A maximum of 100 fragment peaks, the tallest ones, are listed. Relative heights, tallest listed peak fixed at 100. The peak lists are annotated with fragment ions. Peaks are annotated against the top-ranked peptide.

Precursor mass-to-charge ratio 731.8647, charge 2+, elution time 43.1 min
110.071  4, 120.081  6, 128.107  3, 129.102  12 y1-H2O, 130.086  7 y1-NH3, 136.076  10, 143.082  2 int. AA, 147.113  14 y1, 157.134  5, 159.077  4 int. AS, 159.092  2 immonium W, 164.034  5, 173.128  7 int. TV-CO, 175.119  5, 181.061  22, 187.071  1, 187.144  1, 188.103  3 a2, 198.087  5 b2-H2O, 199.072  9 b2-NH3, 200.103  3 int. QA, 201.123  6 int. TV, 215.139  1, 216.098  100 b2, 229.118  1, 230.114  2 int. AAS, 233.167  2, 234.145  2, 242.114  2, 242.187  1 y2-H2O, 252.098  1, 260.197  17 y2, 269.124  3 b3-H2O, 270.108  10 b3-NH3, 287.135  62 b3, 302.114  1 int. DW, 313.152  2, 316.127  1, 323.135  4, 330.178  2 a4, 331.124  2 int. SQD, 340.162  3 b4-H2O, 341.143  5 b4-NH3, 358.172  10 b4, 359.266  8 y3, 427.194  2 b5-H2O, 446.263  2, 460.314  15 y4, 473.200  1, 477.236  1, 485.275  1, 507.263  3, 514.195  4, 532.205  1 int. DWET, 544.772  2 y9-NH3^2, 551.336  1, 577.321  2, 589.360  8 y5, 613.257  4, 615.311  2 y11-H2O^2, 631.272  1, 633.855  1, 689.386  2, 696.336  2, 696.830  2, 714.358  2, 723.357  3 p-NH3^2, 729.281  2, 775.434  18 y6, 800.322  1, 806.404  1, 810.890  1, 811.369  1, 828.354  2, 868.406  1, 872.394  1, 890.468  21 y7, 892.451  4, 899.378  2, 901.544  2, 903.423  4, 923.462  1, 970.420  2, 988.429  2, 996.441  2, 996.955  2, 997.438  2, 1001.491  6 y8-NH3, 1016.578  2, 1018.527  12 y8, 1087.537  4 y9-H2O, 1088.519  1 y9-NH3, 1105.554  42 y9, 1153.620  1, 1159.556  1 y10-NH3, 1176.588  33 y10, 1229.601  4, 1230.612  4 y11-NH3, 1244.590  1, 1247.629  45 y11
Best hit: SQAASQDWETVLK
Confidence: 99%
Theoretical neutral mass: 1461.7100 Da; Cleavages seen: 11 of 12; Protein: Doublecortin domain-containing protein 2B (DCDC2B, A2VCK2); Location: 149-161; Measured neutral mass: 1461.715 Da; Order not fixed by the main ion series: S1-Q2

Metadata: Taxonomy: Homo sapiens. Fragmentation method: HCD.